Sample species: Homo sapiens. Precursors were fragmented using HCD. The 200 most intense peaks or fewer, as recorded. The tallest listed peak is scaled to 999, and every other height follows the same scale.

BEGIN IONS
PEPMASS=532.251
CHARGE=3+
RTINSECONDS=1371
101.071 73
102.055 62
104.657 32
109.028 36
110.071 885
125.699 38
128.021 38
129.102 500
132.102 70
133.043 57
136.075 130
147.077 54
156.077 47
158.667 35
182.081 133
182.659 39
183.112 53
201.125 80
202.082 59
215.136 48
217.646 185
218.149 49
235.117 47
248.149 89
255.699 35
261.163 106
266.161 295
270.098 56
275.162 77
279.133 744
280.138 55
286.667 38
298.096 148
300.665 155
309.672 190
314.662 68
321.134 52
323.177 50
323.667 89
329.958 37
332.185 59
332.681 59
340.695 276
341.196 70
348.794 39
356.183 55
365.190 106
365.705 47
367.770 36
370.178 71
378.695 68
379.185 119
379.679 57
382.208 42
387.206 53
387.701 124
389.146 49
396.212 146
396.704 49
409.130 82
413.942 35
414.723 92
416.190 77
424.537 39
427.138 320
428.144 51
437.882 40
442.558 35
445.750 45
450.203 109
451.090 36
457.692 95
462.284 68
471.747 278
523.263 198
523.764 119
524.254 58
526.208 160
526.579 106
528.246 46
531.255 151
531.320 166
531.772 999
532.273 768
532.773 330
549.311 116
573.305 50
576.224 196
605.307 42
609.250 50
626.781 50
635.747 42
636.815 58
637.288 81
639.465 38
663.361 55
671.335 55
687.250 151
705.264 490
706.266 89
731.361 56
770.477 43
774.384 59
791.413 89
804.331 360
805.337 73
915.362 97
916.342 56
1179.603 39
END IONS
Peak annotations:
182.081 → y1
279.133 → y2
416.190 → y3
576.224 → y4
705.264 → y5
804.331 → y6
266.161 → b2
462.284 → b4
549.311 → b5
275.162 → b5^2
663.361 → b6
332.185 → b6^2
791.413 → b7
396.212 → b7^2
445.750 → b8^2
687.250 → y5-H2O
915.362 → y7-NH3
457.692 → y7-H2O^2
248.149 → b2-H2O
323.177 → b6-H2O^2
323.667 → b6-NH3^2
774.384 → b7-NH3
387.206 → b7-H2O^2
387.701 → b7-NH3^2
526.579 → parent-NH3^3
202.082 → int. SN
235.117 → int. HP
298.096 → int. C[+57.0215]H
389.146 → int. VEC[+57.0215]
409.130 → int. EC[+57.0215]H-H2O
427.138 → int. EC[+57.0215]H
526.208 → int. VEC[+57.0215]H
101.071 → imm(Q)
102.055 → imm(E)
110.071 → imm(H)
133.043 → imm(C(cam))
136.075 → imm(Y)
280.138 → y2 13C
428.144 → int. EC[+57.0215]H 13C
706.266 → y5 13C
805.337 → y6 13C
Proposed peptide: HKPVSNQVEC[+57.0215]HPY (confidence 0.99)
Formula: C69H103N21O21S
Calculated mass: 1593.7358 Da
Explained intensity: 46%
Bonds covered: 10 of 12
Protein match: Aldo-keto reductase family 1 member D1 (AKR1D1, P51857)
Residues: 187-199
Taxon: Homo sapiens
Order taken from the database: H1-K2, P3-V4